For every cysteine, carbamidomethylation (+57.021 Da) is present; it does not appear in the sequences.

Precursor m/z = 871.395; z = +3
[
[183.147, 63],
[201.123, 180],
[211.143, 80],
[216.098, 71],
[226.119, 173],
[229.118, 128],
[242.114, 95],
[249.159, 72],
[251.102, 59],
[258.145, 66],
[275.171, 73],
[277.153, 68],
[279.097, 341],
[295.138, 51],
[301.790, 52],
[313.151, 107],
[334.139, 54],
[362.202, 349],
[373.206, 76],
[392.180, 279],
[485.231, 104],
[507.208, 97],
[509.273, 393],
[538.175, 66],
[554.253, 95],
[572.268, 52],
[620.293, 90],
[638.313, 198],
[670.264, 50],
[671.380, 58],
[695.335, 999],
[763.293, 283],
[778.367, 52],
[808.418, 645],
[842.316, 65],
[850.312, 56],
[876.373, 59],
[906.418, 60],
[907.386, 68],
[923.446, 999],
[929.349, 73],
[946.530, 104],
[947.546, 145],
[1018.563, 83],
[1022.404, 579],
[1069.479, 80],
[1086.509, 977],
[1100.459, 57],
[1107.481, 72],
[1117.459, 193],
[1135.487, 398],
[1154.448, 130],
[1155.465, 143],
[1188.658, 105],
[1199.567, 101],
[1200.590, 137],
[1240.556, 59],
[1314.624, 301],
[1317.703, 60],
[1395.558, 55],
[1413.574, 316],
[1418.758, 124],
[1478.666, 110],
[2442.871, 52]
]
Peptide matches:
1) ATSPQSN[Deamidated]GYDIYDLYDLGEFSQK - high
PTMs: deamidation on N7
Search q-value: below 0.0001
Source protein: Glycosyl hydrolase family 13 catalytic domain-containing protein (SMACR_08188, A0A8S8ZMW5)
Protein's organism: Sordaria macrospora
Measured neutral mass: 2611.163 Da
Peak annotations:
m/z 201.12: int(DI-CO)
m/z 216.10: int(QS)
m/z 226.12: int(PQ)
m/z 229.12: int(DI)
m/z 242.11: b3-H2O
m/z 249.16: int(IY-CO)
m/z 251.10: int(YD-CO)
m/z 258.15: y2-NH3
m/z 275.17: y2
m/z 277.15: int(IY)
m/z 279.10: int(YD)
m/z 295.14: int(SPQ-H2O)
m/z 313.15: int(SPQ)
m/z 334.14: int(GEF)
m/z 362.20: y3
m/z 392.18: int(YDI)
m/z 485.23: b5
m/z 507.21: int(DIYD)
m/z 509.27: y4
m/z 554.25: b6-H2O
m/z 572.27: b6
m/z 638.31: y5
m/z 670.26: b7-NH3
m/z 695.34: y6
m/z 808.42: y7
m/z 906.42: y8-NH3
m/z 907.39: b9
m/z 923.45: y8
m/z 1022.40: b10
m/z 1069.48: y9-NH3
m/z 1086.51: y9
m/z 1135.49: b11
m/z 1314.62: y11
m/z 1395.56: b13-H2O
m/z 1413.57: b13

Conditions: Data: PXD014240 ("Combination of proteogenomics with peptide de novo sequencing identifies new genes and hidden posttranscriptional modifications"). The sample was sourced from Sordaria macrospora. The protease here was trypsin.